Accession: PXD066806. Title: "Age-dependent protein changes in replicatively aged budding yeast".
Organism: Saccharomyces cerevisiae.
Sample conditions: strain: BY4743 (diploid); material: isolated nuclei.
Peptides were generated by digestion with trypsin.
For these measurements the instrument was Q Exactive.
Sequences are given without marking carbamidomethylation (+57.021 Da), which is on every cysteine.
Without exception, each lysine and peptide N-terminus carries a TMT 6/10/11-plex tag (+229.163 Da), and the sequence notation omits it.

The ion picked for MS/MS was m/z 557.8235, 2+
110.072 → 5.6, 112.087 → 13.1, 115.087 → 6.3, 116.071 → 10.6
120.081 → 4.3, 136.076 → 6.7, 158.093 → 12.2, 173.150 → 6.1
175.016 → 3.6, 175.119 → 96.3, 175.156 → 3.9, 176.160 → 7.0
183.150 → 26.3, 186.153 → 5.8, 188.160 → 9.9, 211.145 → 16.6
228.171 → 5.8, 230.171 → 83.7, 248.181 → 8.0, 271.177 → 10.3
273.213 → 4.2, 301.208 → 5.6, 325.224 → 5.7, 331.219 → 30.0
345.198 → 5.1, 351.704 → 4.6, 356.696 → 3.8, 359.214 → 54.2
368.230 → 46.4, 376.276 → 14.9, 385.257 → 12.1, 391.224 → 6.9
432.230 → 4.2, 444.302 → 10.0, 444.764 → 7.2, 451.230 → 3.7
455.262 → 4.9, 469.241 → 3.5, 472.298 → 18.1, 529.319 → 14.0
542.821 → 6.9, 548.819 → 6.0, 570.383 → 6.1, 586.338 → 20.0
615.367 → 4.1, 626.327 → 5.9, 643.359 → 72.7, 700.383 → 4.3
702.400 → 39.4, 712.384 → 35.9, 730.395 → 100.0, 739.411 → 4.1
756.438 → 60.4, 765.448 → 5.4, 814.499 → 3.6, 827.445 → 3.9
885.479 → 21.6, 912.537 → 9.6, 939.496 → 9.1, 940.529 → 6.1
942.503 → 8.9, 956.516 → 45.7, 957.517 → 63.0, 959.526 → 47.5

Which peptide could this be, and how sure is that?
EIGGGSPIR [0.99]

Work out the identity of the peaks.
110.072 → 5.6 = ?, 112.087 → 13.1 = immonium R-NH3, 115.087 → 6.3 = ?, 116.071 → 10.6 = ?
120.081 → 4.3 = ?, 136.076 → 6.7 = ?, 158.093 → 12.2 = y1-NH3, 173.150 → 6.1 = ?
175.016 → 3.6 = ?, 175.119 → 96.3 = y1, 175.156 → 3.9 = ?, 176.160 → 7.0 = ?
183.150 → 26.3 = internal PI-CO, 186.153 → 5.8 = ?, 188.160 → 9.9 = ?, 211.145 → 16.6 = internal PI
228.171 → 5.8 = ?, 230.171 → 83.7 = intact tag, 248.181 → 8.0 = ?, 271.177 → 10.3 = y2-NH3
273.213 → 4.2 = ?, 301.208 → 5.6 = ?, 325.224 → 5.7 = ?, 331.219 → 30.0 = a1
345.198 → 5.1 = ?, 351.704 → 4.6 = ?, 356.696 → 3.8 = ?, 359.214 → 54.2 = b1
368.230 → 46.4 = y3-NH3, 376.276 → 14.9 = ?, 385.257 → 12.1 = y3, 391.224 → 6.9 = ?
432.230 → 4.2 = ?, 444.302 → 10.0 = a2, 444.764 → 7.2 = ?, 451.230 → 3.7 = ?
455.262 → 4.9 = y4-NH3, 469.241 → 3.5 = ?, 472.298 → 18.1 = b2, 529.319 → 14.0 = b3
542.821 → 6.9 = ?, 548.819 → 6.0 = prec-H2O++, 570.383 → 6.1 = ?, 586.338 → 20.0 = b4
615.367 → 4.1 = a5, 626.327 → 5.9 = y7-NH3, 643.359 → 72.7 = b5, 700.383 → 4.3 = ?
702.400 → 39.4 = a6, 712.384 → 35.9 = b6-H2O, 730.395 → 100.0 = b6, 739.411 → 4.1 = y8-NH3
756.438 → 60.4 = y8, 765.448 → 5.4 = ?, 814.499 → 3.6 = ?, 827.445 → 3.9 = b7
885.479 → 21.6 = ?, 912.537 → 9.6 = a8, 939.496 → 9.1 = ?, 940.529 → 6.1 = b8
942.503 → 8.9 = ?, 956.516 → 45.7 = ?, 957.517 → 63.0 = ?, 959.526 → 47.5 = ?

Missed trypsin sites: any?
Missed cleavages: none.